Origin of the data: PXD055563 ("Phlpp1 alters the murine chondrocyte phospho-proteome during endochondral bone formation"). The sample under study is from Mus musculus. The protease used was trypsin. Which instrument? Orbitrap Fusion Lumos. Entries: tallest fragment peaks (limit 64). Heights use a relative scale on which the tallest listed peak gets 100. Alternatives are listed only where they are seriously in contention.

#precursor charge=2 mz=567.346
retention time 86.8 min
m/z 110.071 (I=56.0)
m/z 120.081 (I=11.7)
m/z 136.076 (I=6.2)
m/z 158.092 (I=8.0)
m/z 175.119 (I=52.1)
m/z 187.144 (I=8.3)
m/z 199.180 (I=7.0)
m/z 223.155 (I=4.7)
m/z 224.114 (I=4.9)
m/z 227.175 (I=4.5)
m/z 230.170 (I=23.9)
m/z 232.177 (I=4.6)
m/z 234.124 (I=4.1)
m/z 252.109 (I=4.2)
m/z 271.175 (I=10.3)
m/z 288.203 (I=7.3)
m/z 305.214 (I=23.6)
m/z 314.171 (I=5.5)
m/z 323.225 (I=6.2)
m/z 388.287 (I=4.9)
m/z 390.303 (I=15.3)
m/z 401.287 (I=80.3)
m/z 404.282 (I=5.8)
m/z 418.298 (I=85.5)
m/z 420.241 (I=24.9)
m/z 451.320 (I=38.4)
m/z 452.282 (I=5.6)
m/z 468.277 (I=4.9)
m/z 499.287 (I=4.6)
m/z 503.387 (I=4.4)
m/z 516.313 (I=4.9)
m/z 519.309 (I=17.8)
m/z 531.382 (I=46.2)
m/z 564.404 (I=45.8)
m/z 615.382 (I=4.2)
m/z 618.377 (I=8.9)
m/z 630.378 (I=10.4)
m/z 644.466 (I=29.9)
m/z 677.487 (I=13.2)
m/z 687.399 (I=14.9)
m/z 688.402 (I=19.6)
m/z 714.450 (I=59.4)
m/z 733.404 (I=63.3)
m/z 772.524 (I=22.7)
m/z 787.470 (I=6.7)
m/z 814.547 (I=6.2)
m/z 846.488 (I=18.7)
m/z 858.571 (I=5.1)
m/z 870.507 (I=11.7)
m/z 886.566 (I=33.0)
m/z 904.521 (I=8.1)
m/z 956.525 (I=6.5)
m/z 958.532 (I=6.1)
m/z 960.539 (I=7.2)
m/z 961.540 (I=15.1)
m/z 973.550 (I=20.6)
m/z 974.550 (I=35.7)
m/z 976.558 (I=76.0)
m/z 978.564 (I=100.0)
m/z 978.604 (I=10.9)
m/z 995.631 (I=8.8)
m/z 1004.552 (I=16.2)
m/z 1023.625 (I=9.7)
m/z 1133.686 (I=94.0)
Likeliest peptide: [TMTpro]-DVVDLIR
Assignment confidence: highly likely, 95%
Cleavages seen: 6 of 6; Residues whose order the peaks leave open: none
Peak assignments: 158.092 -> y(1)-NH3, 175.119 -> y(1), 271.175 -> y(2)-NH3, 288.203 -> y(2), 305.214 -> tag ion, 314.171 -> internal-VVD, 401.287 -> y(3), 420.241 -> b(1), 499.287 -> y(4)-NH3, 516.313 -> y(4), 519.309 -> b(2), 615.382 -> y(5), 618.377 -> b(3), 714.450 -> y(6), 733.404 -> b(4), 846.488 -> b(5), 1133.686 -> p